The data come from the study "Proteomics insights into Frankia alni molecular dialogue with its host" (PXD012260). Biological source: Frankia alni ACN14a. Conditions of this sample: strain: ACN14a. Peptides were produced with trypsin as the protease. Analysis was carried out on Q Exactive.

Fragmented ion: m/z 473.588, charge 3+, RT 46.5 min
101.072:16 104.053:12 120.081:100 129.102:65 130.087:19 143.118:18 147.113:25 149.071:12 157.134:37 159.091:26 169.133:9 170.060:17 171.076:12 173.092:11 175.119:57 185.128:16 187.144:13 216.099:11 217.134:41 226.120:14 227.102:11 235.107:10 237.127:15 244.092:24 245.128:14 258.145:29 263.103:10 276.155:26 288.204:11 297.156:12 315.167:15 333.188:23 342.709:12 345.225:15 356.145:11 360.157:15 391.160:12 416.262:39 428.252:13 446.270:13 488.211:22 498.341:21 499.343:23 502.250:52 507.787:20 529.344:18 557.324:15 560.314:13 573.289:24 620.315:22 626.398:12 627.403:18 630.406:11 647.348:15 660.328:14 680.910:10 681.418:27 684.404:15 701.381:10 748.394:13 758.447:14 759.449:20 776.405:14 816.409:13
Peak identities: [(175.119, "y1"), (345.225, "y3"), (416.262, "y4"), (529.344, "y5")]
Peptide matches: {"TDDATIATTLAVAR": "fairly high"}
Modified residues: none
Monoisotopic mass: 1417.7413 Da
Share of listed intensity explained: 10%
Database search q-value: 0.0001
Protein match: Fatty acid oxidation complex alpha-subunit (FRAAL2096, Q0RNZ0)
Organism: Frankia alni
Observed mass: 1417.742 Da
Order not shown by the fragments: T1-T9, V12-A13